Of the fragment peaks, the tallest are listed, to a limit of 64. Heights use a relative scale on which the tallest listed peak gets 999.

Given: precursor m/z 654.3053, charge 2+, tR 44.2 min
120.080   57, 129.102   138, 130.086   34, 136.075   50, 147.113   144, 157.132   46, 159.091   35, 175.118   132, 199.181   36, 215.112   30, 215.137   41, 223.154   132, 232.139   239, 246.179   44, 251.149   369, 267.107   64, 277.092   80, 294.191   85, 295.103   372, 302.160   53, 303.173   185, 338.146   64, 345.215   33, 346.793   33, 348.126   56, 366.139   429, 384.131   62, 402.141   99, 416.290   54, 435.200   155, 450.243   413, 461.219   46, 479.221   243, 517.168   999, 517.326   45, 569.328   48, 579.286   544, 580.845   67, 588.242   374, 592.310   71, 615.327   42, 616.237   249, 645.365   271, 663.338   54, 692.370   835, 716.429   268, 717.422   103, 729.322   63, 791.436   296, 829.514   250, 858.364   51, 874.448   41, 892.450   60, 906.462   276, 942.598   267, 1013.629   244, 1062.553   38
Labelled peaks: 120.080 immonium F, 175.118 y1, 215.112 y2-NH3, 223.154 a2, 232.139 y2, 251.149 b2, 303.173 y3, 384.131 b3-H2O, 402.141 b3, 450.243 y4, 517.168 b4, 579.286 y5, 588.242 a5, 616.237 b5, 692.370 y6, 729.322 b6, 791.436 y7, 858.364 b7, 906.462 y8
Peptide call: HLC[Trioxidation]DVLEFAGR (prob. 90%)
Calculated monoisotopic mass: 1306.5976 Da; Mass error: -1.2 ppm; Explained intensity: 56%; Cleavages seen: 9 of 10; Stretches of unproven order: H1-L2

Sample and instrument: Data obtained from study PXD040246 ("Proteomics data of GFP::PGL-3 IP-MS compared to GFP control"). The origin of the sample is Caenorhabditis elegans. Immunoprecipitation-mass spectrometry was used to identify protein components of PGL granules in heat-stressed Caenorhabditis elegans embryos. GFP::PGL-3 was pulled down with GFP-Trap beads from extracts of embryos grown at 26 °C and compared with a GFP-only control pull-down. Experimental condition: material: embryos; treatment: heat stress (26 °C); extract: GFP-Trap immunoprecipitation. Peptides were produced with trypsin as the protease. The fragmentation method was HCD, and the measurements were made on Orbitrap Exploris 480.